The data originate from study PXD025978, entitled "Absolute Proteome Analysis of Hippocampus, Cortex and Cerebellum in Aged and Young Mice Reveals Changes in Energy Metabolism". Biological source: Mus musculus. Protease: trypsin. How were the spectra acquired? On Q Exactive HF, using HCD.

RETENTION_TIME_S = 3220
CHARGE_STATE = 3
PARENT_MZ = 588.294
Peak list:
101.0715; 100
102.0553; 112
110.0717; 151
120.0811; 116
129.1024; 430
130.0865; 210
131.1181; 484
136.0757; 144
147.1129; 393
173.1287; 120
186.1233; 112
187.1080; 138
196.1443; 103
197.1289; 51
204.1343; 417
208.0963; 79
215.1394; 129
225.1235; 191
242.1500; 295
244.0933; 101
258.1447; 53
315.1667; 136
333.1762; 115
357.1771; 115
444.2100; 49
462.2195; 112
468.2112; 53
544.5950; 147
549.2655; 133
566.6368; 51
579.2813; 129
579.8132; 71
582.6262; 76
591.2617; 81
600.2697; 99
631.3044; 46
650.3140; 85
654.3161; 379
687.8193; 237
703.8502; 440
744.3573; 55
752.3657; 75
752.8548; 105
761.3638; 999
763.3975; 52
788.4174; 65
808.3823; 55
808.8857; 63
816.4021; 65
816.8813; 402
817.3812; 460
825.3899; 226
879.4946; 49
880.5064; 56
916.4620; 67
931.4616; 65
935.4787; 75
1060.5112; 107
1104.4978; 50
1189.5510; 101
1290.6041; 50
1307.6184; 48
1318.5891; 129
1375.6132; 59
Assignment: LQDVGNERFLEEEGK
Reliability: 99%
Formula: C75H119N21O28; Calculated mass: 1761.8533 Da; Explained intensity: 64%; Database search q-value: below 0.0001; Source protein: Threonine synthase-like 1 (Thnsl1, Q8BH55); Residues: 103-117; Stretches of unproven order: G5-L10
Labelled peaks: 101.07 = imm(Q), 102.06 = imm(E), 120.08 = imm(F), 129.10 = y1-H2O, 130.09 = y1-NH3, 147.11 = y1, 186.12 = y2-H2O, 187.11 = y2-NH3, 204.13 = y2, 225.12 = b2-NH3, 242.15 = b2, 244.09 = QD internal, 315.17 = y3-H2O, 333.18 = y3, 357.18 = b3, 444.21 = y4-H2O, 462.22 = y4, 591.26 = y5, 654.32 = y11^2+, 703.85 = y12^2+, 752.85 = y13-NH3^2+, 761.36 = y13^2+, 808.89 = b14^2+, 816.88 = y14-NH3^2+, 817.38 = y14-NH3^2+ 13C, 825.39 = y14^2+, 1290.60 = y11-NH3, 1307.62 = y11